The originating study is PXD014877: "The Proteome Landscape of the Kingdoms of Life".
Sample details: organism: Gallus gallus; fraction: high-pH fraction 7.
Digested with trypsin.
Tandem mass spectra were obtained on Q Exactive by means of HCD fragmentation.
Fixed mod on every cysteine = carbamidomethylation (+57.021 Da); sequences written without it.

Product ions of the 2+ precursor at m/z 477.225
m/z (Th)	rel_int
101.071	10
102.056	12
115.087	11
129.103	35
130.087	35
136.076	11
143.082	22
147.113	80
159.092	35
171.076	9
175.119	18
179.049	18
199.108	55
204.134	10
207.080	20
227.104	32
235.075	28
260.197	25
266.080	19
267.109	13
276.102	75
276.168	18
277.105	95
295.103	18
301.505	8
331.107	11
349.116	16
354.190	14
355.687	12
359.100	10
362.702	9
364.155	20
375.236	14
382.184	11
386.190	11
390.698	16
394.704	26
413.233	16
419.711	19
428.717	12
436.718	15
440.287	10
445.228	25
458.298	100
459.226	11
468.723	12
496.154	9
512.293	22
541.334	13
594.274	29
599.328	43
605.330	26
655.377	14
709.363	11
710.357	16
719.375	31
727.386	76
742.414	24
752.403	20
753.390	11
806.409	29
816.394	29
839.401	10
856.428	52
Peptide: M[+15.9949]SNM[+15.9949]PTIK
Reliability: 99%
Competing matches: n/a
Formula: C38H68N10O14S2 | Share of listed intensity explained: 37% | Bond coverage: 6 of 7 | Observed mass: 952.435 Da
Interpreted peaks: y1-H2O at 129.103 | y1-NH3 at 130.087 | y1 at 147.113 | b2-CH4SO at 171.076 | a2 at 207.080 | b2 at 235.075 | y2 at 260.197 | b3-H2O at 331.107 | b3 at 349.116 | y7-H2O^2 at 394.704 | y4-H2O at 440.287 | prec-CH4SO^2 at 445.228 | y4 at 458.298 | internal M[+15.9949]PTI at 459.226 | b4 at 496.154 | y5-CH4SO at 541.334 | y5 at 605.330 | y6-CH4SO at 655.377 | y6 at 719.375 | y7-CH4SO at 742.414 | y7 at 806.409